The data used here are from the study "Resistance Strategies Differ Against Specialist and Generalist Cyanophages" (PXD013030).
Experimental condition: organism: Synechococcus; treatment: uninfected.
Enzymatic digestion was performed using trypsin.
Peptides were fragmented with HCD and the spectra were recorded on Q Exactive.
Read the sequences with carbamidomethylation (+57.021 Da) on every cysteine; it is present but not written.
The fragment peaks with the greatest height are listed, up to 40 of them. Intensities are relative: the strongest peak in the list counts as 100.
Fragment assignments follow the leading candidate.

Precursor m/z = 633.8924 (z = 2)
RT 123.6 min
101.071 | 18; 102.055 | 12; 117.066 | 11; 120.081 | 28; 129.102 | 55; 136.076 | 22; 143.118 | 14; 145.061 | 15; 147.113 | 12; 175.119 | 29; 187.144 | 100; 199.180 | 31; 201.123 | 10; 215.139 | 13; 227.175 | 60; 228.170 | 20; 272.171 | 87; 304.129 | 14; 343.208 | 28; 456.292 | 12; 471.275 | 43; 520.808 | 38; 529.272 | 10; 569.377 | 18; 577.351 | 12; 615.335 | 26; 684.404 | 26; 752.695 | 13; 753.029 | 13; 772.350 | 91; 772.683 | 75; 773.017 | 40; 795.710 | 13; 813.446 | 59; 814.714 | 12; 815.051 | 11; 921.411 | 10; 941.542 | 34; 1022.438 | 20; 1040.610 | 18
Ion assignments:
mz,ion
102.055,imm. E
175.119,y1
199.180,a2
227.175,b2
343.208,y3
456.292,y4
471.275,y8²⁺
520.808,y9²⁺
569.377,y5
577.351,y10²⁺
684.404,y6
813.446,y7
941.542,y8
1040.610,y9
Peptide: LLVKEDIIPAR
Estimated probability: 99%
Mods: none | Elemental formula: C58H103N15O16 | Calculated monoisotopic mass: 1265.7707 Da | Error: -0.4 ppm | Matched intensity: 36% | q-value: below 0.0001 | Order not fixed by the main ion series: P9-A10